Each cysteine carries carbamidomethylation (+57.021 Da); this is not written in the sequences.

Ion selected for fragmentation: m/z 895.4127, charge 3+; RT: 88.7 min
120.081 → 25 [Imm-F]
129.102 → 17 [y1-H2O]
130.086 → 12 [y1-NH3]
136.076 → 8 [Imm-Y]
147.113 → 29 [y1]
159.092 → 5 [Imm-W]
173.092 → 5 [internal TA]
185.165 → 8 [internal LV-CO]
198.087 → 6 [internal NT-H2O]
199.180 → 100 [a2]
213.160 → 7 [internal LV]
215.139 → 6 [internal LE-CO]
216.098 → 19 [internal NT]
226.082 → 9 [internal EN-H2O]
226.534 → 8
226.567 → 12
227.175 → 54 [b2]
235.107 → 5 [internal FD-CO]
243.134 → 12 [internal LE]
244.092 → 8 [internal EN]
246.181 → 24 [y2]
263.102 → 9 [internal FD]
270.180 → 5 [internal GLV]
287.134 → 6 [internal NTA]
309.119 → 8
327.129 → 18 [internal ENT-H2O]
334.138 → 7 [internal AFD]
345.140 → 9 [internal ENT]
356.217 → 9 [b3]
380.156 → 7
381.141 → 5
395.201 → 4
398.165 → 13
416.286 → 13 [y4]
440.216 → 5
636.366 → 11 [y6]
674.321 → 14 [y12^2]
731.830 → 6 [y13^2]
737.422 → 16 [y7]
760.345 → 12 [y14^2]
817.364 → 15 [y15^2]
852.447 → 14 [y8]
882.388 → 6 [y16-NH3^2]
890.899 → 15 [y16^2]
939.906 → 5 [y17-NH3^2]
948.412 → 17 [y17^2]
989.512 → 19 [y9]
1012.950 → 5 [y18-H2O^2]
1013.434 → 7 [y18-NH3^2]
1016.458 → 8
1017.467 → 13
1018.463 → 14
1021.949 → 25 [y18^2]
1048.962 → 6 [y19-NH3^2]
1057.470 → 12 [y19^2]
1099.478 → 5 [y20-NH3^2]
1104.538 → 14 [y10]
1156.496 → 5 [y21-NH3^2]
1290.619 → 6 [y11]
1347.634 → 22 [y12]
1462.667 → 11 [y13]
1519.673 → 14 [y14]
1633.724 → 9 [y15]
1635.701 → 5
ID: LLENTAFDFNGN[Deamidated]GWDHDTGYGLVK [99%]
Modifications: deamidation on N12
Elemental formula: C121H170N30O40
Theoretical neutral mass: 2683.2191 Da
Backbone bonds with an ion: 19 of 23
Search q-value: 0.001
Source protein: Fervidolysin (fls, Q93LQ6)
Species: Fervidobacterium pennivorans
Residues whose order the peaks leave open: N4-T5, G19-Y20, G21-L22

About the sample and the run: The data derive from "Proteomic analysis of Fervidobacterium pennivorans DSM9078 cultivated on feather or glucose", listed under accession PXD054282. Taxon: Fervidobacterium pennivorans DSM 9078. Sample details: strain: DSM 9078; genome: CP003260. The sample was digested using trypsin. Run on Orbitrap Exploris 480.